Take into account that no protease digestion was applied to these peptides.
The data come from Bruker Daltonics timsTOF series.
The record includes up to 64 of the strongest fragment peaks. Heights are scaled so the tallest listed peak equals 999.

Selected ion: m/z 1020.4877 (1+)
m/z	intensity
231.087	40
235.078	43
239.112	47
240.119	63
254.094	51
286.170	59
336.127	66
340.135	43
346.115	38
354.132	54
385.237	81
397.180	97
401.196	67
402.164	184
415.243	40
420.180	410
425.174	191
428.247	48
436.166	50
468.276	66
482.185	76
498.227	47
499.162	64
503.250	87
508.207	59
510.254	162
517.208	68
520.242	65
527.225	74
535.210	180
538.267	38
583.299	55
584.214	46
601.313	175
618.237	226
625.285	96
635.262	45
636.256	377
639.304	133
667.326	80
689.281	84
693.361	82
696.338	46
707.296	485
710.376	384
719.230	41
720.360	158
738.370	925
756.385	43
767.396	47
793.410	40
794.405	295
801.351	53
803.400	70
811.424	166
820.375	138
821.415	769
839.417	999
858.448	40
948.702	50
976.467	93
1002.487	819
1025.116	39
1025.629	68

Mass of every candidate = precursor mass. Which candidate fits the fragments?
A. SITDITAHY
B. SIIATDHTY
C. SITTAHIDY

SIIATDHTY, choice B. b and y ions with a match: 2 for A, 9 for B and 2 for C.

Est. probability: 99%
Fragment annotation:
* 239.112 = int(HT)
* 286.170 = int(IAT)
* 336.127 = int(TDH-H2O)
* 354.132 = int(TDH)
* 385.237 = b(4)
* 401.196 = int(IATD)
* 420.180 = y(3)
* 425.174 = int(ATDH)
* 468.276 = b(5)-H2O
* 535.210 = y(4)
* 583.299 = b(6)-H2O
* 601.313 = b(6)
* 636.256 = y(5)
* 689.281 = y(6)-H2O
* 707.296 = y(6)
* 710.376 = a(7)
* 720.360 = b(7)-H2O
* 738.370 = b(7)
* 811.424 = a(8)
* 820.375 = y(7)
* 839.417 = b(8)
* 1002.487 = precursor-H2O